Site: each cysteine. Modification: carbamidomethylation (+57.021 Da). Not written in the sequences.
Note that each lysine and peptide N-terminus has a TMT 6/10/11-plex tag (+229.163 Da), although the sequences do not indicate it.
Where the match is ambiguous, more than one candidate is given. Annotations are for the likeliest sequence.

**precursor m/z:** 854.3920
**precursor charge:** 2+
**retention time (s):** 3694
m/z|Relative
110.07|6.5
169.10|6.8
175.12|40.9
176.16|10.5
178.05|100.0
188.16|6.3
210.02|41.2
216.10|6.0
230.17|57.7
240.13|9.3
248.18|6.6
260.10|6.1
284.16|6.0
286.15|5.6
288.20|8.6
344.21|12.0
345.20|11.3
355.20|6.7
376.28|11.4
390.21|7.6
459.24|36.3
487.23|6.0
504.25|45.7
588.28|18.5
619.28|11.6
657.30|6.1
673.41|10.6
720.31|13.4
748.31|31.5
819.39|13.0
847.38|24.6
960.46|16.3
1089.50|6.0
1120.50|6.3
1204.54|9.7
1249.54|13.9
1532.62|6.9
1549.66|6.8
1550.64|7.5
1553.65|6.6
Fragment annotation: y1 +R (175.12), y3 +SQ (390.21), y4 +N (504.25), y5 +D (619.28), y9 (1120.50), y10 +E (1249.54), b1 +N (344.21), b2 +D (459.24), b3 +E (588.28), b4 +C (748.31), b5 +V (847.38), b6 +L (960.46), b7 +E (1089.50), b8 +D (1204.54), y2-NH3 (286.15), y4-NH3 (487.23), a4 (720.31), a5 (819.39), SQ internal (216.10), CV internal (260.10), tag ion (230.17)
Match: NDECVLEDNSQR
Match probability: 99%
Modifications: only the fixed ones; Formula: C64[13C]4H111N20[15N]O28S; Calculated mass: 1706.7733 Da; Intensity explained: 59%; Cleavages seen: 10 of 11; Observed mass: 1706.769 Da

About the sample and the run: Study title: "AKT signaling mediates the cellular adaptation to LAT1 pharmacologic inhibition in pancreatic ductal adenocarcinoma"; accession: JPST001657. Species of origin: Homo sapiens. The sample: strain: MIA PaCa-2; material: cells. Enzyme: trypsin. Instrument: Q Exactive.